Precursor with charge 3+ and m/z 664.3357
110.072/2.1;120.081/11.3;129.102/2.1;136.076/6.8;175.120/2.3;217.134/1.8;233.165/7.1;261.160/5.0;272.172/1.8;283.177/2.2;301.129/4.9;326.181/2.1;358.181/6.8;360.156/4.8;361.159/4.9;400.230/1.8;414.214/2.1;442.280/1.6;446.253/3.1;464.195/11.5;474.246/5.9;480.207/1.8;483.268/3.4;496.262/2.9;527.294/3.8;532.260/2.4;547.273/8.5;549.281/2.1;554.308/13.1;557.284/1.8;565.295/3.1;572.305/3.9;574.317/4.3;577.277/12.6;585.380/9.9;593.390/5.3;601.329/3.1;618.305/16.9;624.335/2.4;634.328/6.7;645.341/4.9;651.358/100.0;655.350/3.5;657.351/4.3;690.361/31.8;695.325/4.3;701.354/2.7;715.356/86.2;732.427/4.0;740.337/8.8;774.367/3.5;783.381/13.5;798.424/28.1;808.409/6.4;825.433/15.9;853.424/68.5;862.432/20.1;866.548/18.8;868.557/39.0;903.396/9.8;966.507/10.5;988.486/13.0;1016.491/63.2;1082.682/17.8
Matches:
1) YHYLLYYLFPAM(+15.99)QPR - 0.99
Elemental formula: C98H135N21O22S; Share of listed intensity explained: 69%; Bonds covered: 13 of 14; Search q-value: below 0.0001; Observed mass: 1989.985 Da
Annotation: 651.358 y6-CH4SO+, 715.356 y6+, 853.424 b6+, 1016.491 b7+, 690.361 b5+, 798.424 y7-CH4SO+, 862.432 y7+, 618.305 y5+, 825.433 a6+, 554.308 y5-CH4SO+, 577.277 b4+, 464.195 b3+, 120.081 F immonium, 547.273 y4+, 233.165 internal LF-CO, 358.181 y6++, 136.076 Y immonium, 261.160 internal LF, 301.129 b2+, 483.268 y4-CH4SO+, 565.295 b8++, 175.120 y1+, 414.214 internal HYL, 110.072 H immonium, 549.281 a4+, 326.181 y6-CH4SO++, 400.230 y3+, 272.172 y2+

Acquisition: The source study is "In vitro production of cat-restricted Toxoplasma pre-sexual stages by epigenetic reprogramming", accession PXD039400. Organisms in this study: Homo sapiens and Toxoplasma gondii RH. Infected human fibroblasts were lysed in cell lysis buffer. Proteins were stacked on a NuPAGE gel and digested in-gel with trypsin. NanoLC-MS/MS used a 200 cm µPAC column, a 360-min gradient and a Q Exactive HF. Recorded for this sample: strain: RH AP2XII-1 mAID / AP2XI-2 mAID; material: infected human foreskin fibroblast cells; genotype: AP2XII-1 and AP2XI-2 conditional double knockdown (auxin-inducible degron); treatment: indole-3-acetic acid (AP2 depletion); time: 48 h; medium: DMEM with 10% fetal bovine serum. The peptides result from digestion with trypsin. MS used: Q Exactive HF.